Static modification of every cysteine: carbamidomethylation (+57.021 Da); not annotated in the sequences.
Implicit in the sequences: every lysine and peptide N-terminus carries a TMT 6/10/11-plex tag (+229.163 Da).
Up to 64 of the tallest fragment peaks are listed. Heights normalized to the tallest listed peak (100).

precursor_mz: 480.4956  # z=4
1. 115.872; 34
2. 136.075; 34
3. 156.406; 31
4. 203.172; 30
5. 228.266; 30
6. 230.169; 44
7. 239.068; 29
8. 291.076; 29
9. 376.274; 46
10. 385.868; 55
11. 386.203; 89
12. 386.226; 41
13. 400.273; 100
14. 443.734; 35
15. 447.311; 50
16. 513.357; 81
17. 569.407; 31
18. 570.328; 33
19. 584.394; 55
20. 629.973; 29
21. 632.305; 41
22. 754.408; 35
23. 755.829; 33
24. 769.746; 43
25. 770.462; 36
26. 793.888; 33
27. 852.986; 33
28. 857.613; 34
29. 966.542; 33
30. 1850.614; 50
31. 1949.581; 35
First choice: GILAADES[Phospho]TGTM[Oxidation]AK
Certainty: low, 50%
Other contenders: GILAADEST[Phospho]GTM[Oxidation]AK [very low, 25%]; GILAADESTGT[Phospho]M[Oxidation]AK [very low, 15%]
Same sequence; the site is what is uncertain.
Protein: Fructose-bisphosphate aldolase B (aldob, Q8JH71)
Position in protein: 29-42
Organism: Danio rerio
Precursor neutral mass: 1917.953 Da
Fragment assignments (top candidate):
1. 115.872; 34 <?>
2. 136.075; 34 <?>
3. 156.406; 31 <?>
4. 203.172; 30 <?>
5. 228.266; 30 <?>
6. 230.169; 44 <intact tag>
7. 239.068; 29 <?>
8. 291.076; 29 <?>
9. 376.274; 46 <y1>
10. 385.868; 55 <?>
11. 386.203; 89 <?>
12. 386.226; 41 <?>
13. 400.273; 100 <b2>
14. 443.734; 35 <?>
15. 447.311; 50 <y2>
16. 513.357; 81 <b3>
17. 569.407; 31 <?>
18. 570.328; 33 <?>
19. 584.394; 55 <b4>
20. 629.973; 29 <?>
21. 632.305; 41 <?>
22. 754.408; 35 <?>
23. 755.829; 33 <?>
24. 769.746; 43 <?>
25. 770.462; 36 <b6>
26. 793.888; 33 <?>
27. 852.986; 33 <?>
28. 857.613; 34 <?>
29. 966.542; 33 <?>
30. 1850.614; 50 <?>
31. 1949.581; 35 <?>

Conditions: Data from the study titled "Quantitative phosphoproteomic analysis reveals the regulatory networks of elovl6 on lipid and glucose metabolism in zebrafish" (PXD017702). Sample: Danio rerio. Peptides were generated by digestion with trypsin. Instrument used: Q Exactive Plus. Fragmentation used: HCD.